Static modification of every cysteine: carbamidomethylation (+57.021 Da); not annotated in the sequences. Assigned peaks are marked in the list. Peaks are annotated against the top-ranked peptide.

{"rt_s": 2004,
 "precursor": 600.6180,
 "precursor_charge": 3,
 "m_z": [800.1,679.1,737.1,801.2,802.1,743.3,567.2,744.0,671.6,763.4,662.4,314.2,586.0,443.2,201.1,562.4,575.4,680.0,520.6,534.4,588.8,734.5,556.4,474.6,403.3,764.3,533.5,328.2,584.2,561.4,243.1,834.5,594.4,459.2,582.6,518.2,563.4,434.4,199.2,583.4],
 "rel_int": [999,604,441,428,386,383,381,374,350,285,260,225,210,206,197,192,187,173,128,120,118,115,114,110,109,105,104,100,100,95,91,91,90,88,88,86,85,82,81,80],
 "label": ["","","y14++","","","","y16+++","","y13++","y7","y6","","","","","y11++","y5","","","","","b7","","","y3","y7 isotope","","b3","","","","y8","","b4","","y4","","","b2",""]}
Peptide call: TPEMFAGMTATSGDQKK
Match confidence: 99%
Modifications: none
Elemental formula: C75H122N20O27S2
Theoretical neutral mass: 1798.8230 Da
Neutral mass: 1798.832 Da

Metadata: The sample was taken from Cutibacterium granulosum DSM 20700. The peptides result from digestion with trypsin. Instrument: Orbitrap Fusion Lumos, CID. Fragment masses are of low resolution, good to about 0.5 m/z.